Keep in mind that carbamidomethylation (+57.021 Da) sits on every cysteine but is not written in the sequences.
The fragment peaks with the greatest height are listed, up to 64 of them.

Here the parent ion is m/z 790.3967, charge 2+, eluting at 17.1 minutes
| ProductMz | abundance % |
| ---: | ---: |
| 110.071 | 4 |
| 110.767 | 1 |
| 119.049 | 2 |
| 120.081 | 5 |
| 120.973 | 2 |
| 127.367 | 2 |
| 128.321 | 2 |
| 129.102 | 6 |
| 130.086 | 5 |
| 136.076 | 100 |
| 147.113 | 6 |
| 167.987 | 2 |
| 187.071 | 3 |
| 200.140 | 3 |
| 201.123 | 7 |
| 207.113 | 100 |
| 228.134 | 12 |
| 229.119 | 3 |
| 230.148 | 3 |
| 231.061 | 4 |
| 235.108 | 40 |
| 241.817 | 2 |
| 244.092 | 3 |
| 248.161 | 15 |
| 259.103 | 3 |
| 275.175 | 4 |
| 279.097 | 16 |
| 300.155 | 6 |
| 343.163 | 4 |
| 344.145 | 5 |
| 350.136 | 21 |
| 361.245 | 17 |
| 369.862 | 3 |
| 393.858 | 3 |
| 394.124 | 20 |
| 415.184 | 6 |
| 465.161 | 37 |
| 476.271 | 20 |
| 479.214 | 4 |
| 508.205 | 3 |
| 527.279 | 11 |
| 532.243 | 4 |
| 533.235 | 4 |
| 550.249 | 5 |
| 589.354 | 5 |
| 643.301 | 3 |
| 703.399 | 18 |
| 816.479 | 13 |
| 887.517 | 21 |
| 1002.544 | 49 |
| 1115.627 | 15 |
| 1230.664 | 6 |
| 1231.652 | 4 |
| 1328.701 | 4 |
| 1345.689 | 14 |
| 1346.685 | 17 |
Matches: {"AYDDIDALNLDLTK": "99%"}
PTMs: none
Chemical formula: C69H110N16O26
Monoisotopic mass: 1578.7777 Da
Precursor error: +0.7 ppm
Share of listed intensity explained: 89%
Bond coverage: 12 of 13
Protein match: Biopolymer transport protein ExbB (exbB, O25897)
Protein positions: 46-59
Fragment ions:
- a2+, 207.113
- Y immonium, 136.076
- y9+, 1002.544
- b2+, 235.108
- b4+, 465.161
- b3+, 350.136
- y8+, 887.517
- y4+, 476.271
- internal YDD, 394.124
- y6+, 703.399
- y12+ 13C, 1346.685
- y3+, 361.245
- internal YD, 279.097
- y2+, 248.161
- y10+, 1115.627
- y12+, 1345.689
- y7+, 816.479
- internal LN, 228.134
- internal DI-CO, 201.123
- internal DIDA, 415.184
- y1+, 147.113
- y11+, 1230.664
- internal IDA, 300.155
- y1-H2O+, 129.102
- y5+, 589.354
- internal DDI, 344.145
- y1-NH3+, 130.086
- internal NLD, 343.163
- internal DD, 231.061
- internal DI, 229.119
- internal LN-CO, 200.140
- internal DA, 187.071
- y2-H2O+, 230.148

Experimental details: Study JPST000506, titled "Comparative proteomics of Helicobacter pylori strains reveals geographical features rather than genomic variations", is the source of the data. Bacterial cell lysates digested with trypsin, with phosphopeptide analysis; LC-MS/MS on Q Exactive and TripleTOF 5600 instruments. Conditions of this sample: organism: Helicobacter pylori. Proteins were cut into peptides with trypsin.